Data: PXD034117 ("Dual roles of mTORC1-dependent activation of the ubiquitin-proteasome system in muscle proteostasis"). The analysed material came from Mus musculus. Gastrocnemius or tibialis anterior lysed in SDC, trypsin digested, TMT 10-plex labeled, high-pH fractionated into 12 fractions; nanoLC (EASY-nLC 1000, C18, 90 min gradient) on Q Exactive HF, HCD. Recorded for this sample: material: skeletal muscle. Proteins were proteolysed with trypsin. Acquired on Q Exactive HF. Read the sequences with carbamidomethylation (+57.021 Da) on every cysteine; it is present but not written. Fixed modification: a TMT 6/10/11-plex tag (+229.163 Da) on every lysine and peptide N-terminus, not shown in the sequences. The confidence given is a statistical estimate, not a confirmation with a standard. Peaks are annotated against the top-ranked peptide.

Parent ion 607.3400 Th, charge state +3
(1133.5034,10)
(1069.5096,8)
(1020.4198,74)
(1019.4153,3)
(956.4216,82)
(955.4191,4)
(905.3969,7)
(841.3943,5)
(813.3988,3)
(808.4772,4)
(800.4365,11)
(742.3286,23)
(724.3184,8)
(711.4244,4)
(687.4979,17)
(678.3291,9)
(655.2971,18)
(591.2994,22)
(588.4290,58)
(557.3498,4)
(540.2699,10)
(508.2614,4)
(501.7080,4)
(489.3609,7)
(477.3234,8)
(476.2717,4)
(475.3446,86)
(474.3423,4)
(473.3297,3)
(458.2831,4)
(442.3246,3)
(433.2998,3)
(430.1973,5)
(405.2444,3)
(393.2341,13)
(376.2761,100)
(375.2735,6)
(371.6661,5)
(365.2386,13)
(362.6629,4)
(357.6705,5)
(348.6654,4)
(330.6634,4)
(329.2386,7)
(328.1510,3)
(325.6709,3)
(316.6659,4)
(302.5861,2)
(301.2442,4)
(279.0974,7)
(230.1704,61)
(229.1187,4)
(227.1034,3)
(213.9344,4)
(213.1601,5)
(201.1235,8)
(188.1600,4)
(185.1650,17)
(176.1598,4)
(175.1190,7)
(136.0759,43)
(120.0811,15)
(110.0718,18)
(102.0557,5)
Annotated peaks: 136.0759 is Imm-Y, 185.1650 is int IV-CO, 201.1235 is int DI-CO, 213.1601 is int IV, 229.1187 is int DI, 230.1704 is cleaved tag, 279.0974 is int YD, 365.2386 is a1, 376.2761 is y1, 393.2341 is b1, 475.3446 is y2, 476.2717 is b2-CH4SO, 540.2699 is b2, 588.4290 is y3, 591.2994 is b3-CH4SO, 655.2971 is b3, 678.3291 is b4-CH4SO, 687.4979 is y4, 724.3184 is b4-H2O, 742.3286 is b4, 841.3943 is b5-CH4SO, 905.3969 is b5, 956.4216 is b6-CH4SO, 1020.4198 is b6, 1069.5096 is b7-CH4SO, 1133.5034 is b7
Matches:
* YM[Oxidation]DSYDIVLVK - high
Modified residues: oxidation on M2 | Formula: C78[13C]8H136N14[15N]2O24S | Matched intensity: 79% | Bonds covered: 10 of 10 | From protein: Cytosolic 5'-nucleotidase 3A (Nt5c3a, Q9D020) | Location: 306-316 | Protein's organism: Mus musculus | Precursor neutral mass: 1818.998 Da
Likely also present: VLDQDIPPSFTK, 3+, precursor 606.69. Ions: 442.3246 is b2, 477.3234 is y2, 557.3498 is b3, 711.4244 is y4, 800.4365 is b5, 808.4772 is y5